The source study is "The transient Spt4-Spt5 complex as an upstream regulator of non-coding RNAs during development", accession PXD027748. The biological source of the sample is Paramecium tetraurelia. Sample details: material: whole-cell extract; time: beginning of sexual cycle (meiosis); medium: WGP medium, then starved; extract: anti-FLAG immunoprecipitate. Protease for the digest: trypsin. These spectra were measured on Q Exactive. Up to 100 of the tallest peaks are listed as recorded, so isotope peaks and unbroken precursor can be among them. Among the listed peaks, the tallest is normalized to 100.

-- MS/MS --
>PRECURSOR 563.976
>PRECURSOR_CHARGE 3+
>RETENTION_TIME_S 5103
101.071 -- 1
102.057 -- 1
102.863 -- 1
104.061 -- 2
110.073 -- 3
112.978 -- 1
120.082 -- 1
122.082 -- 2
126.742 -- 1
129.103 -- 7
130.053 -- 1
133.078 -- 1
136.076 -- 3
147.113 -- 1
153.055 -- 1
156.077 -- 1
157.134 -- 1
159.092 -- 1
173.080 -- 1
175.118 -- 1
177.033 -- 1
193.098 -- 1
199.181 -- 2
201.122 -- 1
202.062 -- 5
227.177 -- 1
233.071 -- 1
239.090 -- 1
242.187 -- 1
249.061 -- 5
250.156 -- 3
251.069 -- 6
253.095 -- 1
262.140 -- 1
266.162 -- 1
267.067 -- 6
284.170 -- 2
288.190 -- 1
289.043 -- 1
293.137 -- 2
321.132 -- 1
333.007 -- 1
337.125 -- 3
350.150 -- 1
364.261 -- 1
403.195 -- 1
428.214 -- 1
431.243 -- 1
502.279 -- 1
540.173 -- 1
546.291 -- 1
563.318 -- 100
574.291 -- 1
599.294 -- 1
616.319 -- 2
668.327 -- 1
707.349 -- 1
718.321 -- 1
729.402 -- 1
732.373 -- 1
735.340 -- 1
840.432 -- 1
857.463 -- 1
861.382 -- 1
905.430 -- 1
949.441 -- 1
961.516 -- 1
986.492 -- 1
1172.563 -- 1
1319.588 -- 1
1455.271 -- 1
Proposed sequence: ILKYWEQINAFHK
Confidence: confident, 99%
Modifications: none | Chemical formula: C82H120N20O19 | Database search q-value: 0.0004 | Order not fixed by the main ion series: none
Peak identities:
y1-H2O	129.103
imm H	110.073
imm Y	136.076
y5	616.319
a2	199.181
y2	284.170
y2-H2O	266.162
y1	147.113
imm F	120.082
y4	502.279
y3	431.243
y11 2+	732.373
imm W	159.092
y6	729.402
y8	986.492
y7-NH3	840.432
y9	1172.563
y5-NH3	599.294
imm Q	101.071
y10 2+	668.327
y7	857.463
imm E	102.057
b7	961.516
b2	227.177